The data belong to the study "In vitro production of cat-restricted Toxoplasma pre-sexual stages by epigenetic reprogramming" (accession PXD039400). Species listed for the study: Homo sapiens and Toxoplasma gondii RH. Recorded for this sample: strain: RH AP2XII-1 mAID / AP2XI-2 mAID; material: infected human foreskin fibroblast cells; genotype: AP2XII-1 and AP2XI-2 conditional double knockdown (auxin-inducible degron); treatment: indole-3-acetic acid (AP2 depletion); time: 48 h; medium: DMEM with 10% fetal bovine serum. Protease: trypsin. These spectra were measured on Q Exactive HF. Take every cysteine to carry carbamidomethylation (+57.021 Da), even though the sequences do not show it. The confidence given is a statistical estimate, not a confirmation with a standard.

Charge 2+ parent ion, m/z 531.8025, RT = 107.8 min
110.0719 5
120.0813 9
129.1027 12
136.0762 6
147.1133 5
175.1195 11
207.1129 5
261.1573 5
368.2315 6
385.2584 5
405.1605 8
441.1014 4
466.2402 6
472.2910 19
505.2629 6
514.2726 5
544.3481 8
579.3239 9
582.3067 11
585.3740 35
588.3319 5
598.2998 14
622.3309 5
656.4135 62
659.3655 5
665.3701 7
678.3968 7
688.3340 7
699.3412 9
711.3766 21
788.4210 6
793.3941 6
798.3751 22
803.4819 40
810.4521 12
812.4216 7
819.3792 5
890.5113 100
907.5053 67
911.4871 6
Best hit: TASFALSPLR
Confidence: firm, 99%
Mods: none
Calculated monoisotopic mass: 1061.5869 Da
Error: +3.3 ppm
Share of listed intensity explained: 49%
Cleavages seen: 7 of 9
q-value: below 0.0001
Observed mass: 1061.590 Da
Residues whose order the peaks leave open: T1-A2, P8-L9
Peaks accounted for:
120.0813	F immonium
175.1195	y1
368.2315	y3-NH3
385.2584	y3
472.2910	y4
585.3740	y5
656.4135	y6
803.4819	y7
890.5113	y8